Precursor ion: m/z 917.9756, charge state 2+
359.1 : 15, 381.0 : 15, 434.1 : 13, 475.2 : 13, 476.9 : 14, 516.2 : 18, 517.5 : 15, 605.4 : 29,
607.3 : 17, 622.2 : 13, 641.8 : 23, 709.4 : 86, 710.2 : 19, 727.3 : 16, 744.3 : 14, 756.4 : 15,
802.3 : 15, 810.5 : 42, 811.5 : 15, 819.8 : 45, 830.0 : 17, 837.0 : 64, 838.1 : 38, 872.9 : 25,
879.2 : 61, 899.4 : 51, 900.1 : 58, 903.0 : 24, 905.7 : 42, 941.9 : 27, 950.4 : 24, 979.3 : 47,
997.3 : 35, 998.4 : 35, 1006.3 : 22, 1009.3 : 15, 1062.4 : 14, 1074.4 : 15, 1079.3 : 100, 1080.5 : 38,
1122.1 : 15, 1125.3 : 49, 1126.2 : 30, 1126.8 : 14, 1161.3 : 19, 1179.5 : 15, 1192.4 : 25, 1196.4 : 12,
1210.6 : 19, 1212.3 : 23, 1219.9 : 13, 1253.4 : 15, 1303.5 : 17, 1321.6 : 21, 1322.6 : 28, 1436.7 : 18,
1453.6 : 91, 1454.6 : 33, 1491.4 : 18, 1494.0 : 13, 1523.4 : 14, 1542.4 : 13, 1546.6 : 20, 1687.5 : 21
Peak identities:
mz,ion
381.0,y3 +SM(ox)K
622.2,y5 +QL
709.4,y6 +S
837.0,y7 +Q
950.4,y8 +L
1079.3,y9 +E
1192.4,y10 +I
1321.6,y11 +E
1491.4,y13 +GL
756.4,b7
998.4,b9 +EL
1062.4,y9-NH3
1303.5,y11-H2O
1196.4,b11-NH3
1436.7,b13-H2O
710.2,y6 iso1
838.1,y7 iso1
1080.5,y9 iso1
Ranking:
1. TLQ(deam)GLEIELQSQLSM(ox)K, leaning
2. TIQ(deam)GLEIELQSQLSM(ox)K, doubtful
The sequence fits with Ile and with Leu.
Neutral mass: 1833.937 Da

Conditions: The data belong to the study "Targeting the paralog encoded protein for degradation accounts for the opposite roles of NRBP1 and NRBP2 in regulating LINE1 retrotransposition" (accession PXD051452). The material is from Homo sapiens. Sample conditions: strain: MCF-7; material: cells; extract: immunoprecipitate, in-gel trypsin digest. Proteolysis: trypsin. Fragment m/z values are accurate only to about 0.5.